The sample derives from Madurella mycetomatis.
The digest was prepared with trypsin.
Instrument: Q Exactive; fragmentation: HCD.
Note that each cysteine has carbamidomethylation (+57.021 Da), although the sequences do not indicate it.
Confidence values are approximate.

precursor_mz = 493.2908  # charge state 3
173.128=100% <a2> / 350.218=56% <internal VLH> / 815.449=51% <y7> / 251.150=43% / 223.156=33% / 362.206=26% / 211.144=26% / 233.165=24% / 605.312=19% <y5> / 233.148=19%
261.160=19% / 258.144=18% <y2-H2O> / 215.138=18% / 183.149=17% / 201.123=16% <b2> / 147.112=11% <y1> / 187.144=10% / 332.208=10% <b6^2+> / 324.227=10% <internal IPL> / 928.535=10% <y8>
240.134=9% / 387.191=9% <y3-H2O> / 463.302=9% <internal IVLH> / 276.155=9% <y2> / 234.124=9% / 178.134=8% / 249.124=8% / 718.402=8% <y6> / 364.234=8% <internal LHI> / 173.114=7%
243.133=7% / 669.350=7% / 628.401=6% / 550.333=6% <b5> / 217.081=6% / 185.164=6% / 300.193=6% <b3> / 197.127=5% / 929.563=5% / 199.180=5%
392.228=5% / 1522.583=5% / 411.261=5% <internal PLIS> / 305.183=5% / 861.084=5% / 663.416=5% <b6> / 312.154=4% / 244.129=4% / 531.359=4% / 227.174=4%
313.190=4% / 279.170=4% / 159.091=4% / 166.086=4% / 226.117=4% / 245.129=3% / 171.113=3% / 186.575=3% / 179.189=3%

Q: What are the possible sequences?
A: SIVLHIPLISEEK [0.99]